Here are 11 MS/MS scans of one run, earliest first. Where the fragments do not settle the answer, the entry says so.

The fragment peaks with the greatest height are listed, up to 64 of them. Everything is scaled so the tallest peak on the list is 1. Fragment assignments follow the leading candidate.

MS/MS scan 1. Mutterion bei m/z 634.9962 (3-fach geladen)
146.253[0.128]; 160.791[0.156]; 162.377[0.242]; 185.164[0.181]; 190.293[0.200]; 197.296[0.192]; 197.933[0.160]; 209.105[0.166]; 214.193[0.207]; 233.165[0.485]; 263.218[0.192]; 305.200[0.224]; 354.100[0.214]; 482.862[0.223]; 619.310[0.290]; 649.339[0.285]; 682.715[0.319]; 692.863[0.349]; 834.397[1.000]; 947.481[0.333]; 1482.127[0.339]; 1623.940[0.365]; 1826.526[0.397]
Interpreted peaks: 233.165 (a2), 619.310 (y5), 692.863 (y12^2), 834.397 (y7), 947.481 (y8)
Candidate: FLEQHATKLSQSRDEL picked at isotope +1
Confidence: 90%
Modified residues: none
Order not fixed by the main ion series: F1-Q4, H5-K8, S10-Q11, S12-L16

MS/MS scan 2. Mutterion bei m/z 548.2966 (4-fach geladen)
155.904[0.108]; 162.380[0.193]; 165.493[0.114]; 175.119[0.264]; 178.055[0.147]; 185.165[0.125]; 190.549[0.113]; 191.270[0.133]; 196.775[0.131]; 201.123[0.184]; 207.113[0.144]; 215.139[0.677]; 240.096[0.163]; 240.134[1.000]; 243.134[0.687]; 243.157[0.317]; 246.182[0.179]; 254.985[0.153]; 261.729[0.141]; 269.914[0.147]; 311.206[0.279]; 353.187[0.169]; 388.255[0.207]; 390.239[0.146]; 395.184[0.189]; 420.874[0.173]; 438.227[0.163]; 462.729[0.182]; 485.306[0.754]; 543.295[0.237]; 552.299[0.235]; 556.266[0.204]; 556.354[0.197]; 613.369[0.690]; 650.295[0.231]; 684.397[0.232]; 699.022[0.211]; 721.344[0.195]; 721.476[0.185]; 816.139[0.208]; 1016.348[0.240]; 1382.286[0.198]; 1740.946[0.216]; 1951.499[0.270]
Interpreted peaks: 215.139 (a2), 240.134 (APA internal), 243.134 (b2), 243.157 (y5^2), 246.182 (y2), 388.255 (y4), 485.306 (y5), 543.295 (parent-H2O^4), 556.354 (y6), 613.369 (y7), 684.397 (y8)
Candidate: LEEQGSKRVQAFMAGAPAAVK picked at isotope +2
Confidence: 90%
Modified residues: none
Order not fixed by the main ion series: L1-E2, E3-M13, V20-K21

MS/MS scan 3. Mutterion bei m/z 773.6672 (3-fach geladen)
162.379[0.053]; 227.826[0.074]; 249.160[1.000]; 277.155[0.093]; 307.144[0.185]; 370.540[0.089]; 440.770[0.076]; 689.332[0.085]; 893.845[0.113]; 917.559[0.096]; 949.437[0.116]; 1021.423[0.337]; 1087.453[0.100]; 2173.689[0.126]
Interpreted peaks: 249.160 (a2), 277.155 (b2), 307.144 (y2), 1021.423 (y15^2)
Candidate: YISFEDRQWHNNC[Carbamidomethyl]FNC[Carbamidomethyl]K picked at isotope +1
Confidence: 60%

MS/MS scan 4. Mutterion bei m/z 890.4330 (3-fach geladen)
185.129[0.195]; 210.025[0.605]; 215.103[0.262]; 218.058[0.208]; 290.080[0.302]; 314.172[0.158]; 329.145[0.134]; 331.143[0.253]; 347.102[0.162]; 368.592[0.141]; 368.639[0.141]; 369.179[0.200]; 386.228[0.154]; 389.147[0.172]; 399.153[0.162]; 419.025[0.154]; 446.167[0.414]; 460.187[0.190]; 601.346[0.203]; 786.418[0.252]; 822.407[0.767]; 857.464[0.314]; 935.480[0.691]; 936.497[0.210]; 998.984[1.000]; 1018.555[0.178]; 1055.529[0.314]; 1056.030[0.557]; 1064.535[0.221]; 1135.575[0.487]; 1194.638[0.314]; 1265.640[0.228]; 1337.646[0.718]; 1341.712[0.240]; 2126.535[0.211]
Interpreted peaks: 331.143 (b3), 347.102 (GC[Carbamidomethyl]E internal), 389.147 (C[Carbamidomethyl]EV internal), 460.187 (b4), 857.464 (y7), 998.984 (y18^2), 1055.529 (y19^2), 1056.030 (y19^2 iso1), 1194.638 (y10), 1341.712 (y11)
Candidate: IGC[Carbamidomethyl]EVIGASTDSHFSHLAWINTPR picked at isotope +1
Confidence: 90%
Modified residues: carbamidomethylation on C3
Order not fixed by the main ion series: I1-C3, G7-H13, S15-L17, A18-R24

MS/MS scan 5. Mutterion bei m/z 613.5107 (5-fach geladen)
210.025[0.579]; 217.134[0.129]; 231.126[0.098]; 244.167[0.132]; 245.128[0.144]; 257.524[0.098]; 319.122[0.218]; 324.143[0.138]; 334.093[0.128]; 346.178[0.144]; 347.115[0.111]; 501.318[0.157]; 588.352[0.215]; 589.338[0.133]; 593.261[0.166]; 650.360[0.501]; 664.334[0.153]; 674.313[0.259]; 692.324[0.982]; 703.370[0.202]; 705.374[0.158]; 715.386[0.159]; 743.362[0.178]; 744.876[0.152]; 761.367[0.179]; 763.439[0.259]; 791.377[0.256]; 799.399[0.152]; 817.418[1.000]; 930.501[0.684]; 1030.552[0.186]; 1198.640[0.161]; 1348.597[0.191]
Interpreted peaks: 217.134 (PF-CO internal), 244.167 (y2), 245.128 (PF internal), 346.178 (PFT internal), 501.318 (y4), 588.352 (y5), 593.261 (b5), 664.334 (a6), 674.313 (b6-H2O), 692.324 (b6), 703.370 (y6), 799.399 (y7-H2O), 817.418 (y7), 930.501 (y8)
Candidate: KFDDSVVQADMKHWPFTVINDSTRPK picked at isotope +2
Confidence: 90%
Modified residues: none
Order not fixed by the main ion series: K1-S5, V7-V18, T23-R24, P25-K26

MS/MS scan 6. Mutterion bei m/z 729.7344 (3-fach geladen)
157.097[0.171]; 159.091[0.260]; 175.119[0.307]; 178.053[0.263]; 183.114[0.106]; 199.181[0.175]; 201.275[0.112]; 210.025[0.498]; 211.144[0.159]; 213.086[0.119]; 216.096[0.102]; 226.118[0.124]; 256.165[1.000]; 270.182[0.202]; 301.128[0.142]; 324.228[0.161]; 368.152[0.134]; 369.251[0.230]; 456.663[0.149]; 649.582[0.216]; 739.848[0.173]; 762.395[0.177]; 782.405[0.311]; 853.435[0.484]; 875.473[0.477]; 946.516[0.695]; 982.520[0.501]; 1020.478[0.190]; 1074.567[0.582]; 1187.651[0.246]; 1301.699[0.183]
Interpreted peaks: 157.097 (b2), 175.119 (y1), 216.096 (GTG internal), 256.165 (b3), 270.182 (GVL internal), 369.251 (b4), 762.395 (y6), 853.435 (y16^2), 875.473 (y7), 946.516 (y8), 982.520 (b11-H2O), 1074.567 (y9), 1187.651 (y10)
Candidate: VGVLISGTGTN[Deamidated]LQALMEQAKR
Confidence: 65%
Other contenders: VGVLISGTGTNLQALMEQAKR picked at isotope +1 (25%)
Either deamidation, or the instrument picked a heavier isotope.

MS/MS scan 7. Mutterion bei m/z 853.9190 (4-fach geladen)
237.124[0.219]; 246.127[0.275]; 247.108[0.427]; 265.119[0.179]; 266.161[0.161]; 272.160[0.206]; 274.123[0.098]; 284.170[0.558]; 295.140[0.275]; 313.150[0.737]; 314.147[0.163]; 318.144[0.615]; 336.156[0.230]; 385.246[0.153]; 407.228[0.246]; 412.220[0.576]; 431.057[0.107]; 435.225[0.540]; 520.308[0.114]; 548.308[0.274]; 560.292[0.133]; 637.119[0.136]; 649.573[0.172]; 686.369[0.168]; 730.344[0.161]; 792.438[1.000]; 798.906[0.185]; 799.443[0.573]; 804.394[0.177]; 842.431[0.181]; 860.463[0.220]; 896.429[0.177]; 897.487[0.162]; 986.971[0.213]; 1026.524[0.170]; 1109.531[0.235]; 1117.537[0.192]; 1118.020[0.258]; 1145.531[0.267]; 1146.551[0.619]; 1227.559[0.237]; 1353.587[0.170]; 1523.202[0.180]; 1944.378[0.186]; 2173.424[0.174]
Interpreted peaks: 237.124 (a2), 247.108 (b2-H2O), 265.119 (b2), 266.161 (y2-H2O), 272.160 (TAV internal), 284.170 (y2), 295.140 (PTN-H2O internal), 313.150 (PTN internal), 318.144 (b3-H2O), 336.156 (b3), 385.246 (TAVI internal), 407.228 (a4), 412.220 (PTNV internal), 435.225 (b4), 548.308 (b5), 686.369 (y6), 798.906 (y14^2), 799.443 (y7), 842.431 (b8-H2O), 860.463 (b8), 986.971 (y17^2), 1145.531 (y20^2)
Candidate: YTAVIPTNVYGPYDNFNFENGHVLSALMHK picked at isotope +1
Confidence: 90%
Modified residues: none
Order not fixed by the main ion series: Y1-T2, P6-N8, V9-Y10, G11-Y13, D14-F16, N17-V23, S25-M28, H29-K30

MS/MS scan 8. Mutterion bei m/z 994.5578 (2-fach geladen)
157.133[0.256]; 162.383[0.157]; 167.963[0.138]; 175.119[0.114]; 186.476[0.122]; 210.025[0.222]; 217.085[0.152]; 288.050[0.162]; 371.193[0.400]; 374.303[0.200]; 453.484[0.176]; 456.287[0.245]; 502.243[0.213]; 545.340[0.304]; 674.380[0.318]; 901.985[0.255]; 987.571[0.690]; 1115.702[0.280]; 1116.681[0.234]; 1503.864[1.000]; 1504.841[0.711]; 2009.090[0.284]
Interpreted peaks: 157.133 (a2), 175.119 (y1), 371.193 (b4), 545.340 (y5), 674.380 (y6), 901.985 (y17^2), 987.571 (y9), 1503.864 (y14)
Candidate: AIEGIGTTEKTLVEVLTGR picked at isotope +1
Confidence: 90%
Modified residues: none
Order not fixed by the main ion series: A1-I2, E3-G4, G6-K10, T11-V13, V15-G18

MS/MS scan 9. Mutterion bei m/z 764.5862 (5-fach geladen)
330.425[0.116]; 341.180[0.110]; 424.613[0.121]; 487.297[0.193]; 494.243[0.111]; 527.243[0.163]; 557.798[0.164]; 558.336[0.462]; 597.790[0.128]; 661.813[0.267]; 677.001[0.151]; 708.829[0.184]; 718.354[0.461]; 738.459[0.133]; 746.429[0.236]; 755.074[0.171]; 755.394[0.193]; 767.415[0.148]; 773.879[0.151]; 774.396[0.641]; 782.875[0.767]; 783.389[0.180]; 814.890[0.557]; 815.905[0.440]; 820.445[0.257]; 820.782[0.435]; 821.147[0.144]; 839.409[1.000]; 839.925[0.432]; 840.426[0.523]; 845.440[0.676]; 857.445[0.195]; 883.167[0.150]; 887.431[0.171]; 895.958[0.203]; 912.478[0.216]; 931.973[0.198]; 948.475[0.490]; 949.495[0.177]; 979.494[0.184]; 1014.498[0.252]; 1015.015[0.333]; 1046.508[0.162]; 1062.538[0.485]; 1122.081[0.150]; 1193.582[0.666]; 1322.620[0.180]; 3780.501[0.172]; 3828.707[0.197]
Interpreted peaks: 341.180 (KPN[Deamidated] internal), 487.297 (y4), 527.243 (PN[Deamidated]GEK internal), 661.813 (y11^2), 718.354 (y12^2), 746.429 (y6), 773.879 (y13-H2O^2), 782.875 (y13^2), 814.890 (b15^2), 839.409 (y14^2), 887.431 (y15-NH3^2), 895.958 (y15^2), 1014.498 (b19^2), 1062.538 (y9), 1193.582 (y10), 1322.620 (y11)
Candidate: IVKPN[Deamidated]GEKPDEFESGISQALLELEMNSDMKAQLR picked at isotope +1
Confidence: 90%
Modified residues: deamidation on N5
Order not fixed by the main ion series: I1-G15, I16-A19, N26-D28, M29-K30, A31-R34

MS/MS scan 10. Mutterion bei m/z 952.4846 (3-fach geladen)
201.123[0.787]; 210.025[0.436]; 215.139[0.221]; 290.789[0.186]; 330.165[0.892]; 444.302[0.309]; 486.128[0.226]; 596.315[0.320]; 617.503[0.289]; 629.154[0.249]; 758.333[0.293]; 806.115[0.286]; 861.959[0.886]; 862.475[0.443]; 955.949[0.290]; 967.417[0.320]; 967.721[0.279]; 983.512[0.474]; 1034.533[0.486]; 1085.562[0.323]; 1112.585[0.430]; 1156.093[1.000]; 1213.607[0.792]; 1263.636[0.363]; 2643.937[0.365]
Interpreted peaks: 201.123 (b2), 330.165 (b3), 444.302 (y3), 861.959 (y14^2), 1034.533 (y17^2), 1112.585 (y19^2), 1156.093 (y20^2), 1213.607 (y21^2)
Candidate: TVEVDSGVTQ[Deamidated]DYTFQLAQALQDLRR picked at isotope +1
Confidence: 75%
Other contenders: TVEVDSGVTQDYTFQLAQALQ[Deamidated]DLRR picked at isotope +1 (5%)

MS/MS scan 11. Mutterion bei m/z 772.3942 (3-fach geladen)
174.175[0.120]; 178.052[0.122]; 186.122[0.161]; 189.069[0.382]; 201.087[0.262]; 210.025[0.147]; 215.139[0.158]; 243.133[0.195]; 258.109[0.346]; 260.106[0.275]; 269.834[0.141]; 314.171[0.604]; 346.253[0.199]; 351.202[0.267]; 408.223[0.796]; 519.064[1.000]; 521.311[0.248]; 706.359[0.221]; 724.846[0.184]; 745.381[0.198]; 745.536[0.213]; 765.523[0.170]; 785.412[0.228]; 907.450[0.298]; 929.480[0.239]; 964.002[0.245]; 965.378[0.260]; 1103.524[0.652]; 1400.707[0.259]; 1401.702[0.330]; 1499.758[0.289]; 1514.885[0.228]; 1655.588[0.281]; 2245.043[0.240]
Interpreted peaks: 186.122 (y2-H2O), 189.069 (b2), 258.109 (GAE internal), 260.106 (b3), 314.171 (AEL internal), 351.202 (y3), 408.223 (y4), 521.311 (y5), 785.412 (y7), 1400.707 (y13), 1401.702 (y13 iso1), 1499.758 (y14)
Candidate: MGAELAELVGKLSDDYTIGFGK picked at isotope +1
Confidence: 90%
Modified residues: none
Order not fixed by the main ion series: M1-G2, E4-L8, G10-D15, Y16-T17, F20-K22

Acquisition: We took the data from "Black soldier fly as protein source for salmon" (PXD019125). Sample species: Salmo salar. Sample conditions: material: skin mucus; time: 7 weeks of feeding. The enzyme used for digestion was trypsin. Instrument and fragmentation method: Q Exactive, HCD.